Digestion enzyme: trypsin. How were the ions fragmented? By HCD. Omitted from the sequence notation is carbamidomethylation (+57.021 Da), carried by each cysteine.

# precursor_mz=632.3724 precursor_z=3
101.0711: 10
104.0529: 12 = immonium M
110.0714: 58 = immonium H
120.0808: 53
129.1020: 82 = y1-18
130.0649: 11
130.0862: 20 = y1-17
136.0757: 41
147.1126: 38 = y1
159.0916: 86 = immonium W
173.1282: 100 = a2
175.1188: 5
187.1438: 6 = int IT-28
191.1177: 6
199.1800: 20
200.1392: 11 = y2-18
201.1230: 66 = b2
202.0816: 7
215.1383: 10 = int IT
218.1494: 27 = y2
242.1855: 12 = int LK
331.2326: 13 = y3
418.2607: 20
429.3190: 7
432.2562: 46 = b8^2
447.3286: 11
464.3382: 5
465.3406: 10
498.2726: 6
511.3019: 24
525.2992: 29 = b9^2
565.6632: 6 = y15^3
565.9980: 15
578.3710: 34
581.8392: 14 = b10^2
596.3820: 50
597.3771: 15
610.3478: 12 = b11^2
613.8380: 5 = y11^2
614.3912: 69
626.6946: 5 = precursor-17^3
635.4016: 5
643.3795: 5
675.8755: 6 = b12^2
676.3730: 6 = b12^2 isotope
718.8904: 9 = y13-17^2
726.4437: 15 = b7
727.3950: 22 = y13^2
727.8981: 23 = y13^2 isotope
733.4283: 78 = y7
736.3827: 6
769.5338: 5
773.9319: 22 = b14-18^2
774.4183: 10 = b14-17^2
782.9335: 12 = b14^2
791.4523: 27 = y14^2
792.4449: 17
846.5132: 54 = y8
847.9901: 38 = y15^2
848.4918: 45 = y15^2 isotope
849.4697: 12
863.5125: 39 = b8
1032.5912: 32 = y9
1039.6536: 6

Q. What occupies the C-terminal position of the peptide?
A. Residue: lysine (K).

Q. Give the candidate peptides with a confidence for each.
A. SLLKNLGHWLGMITLAK, 99%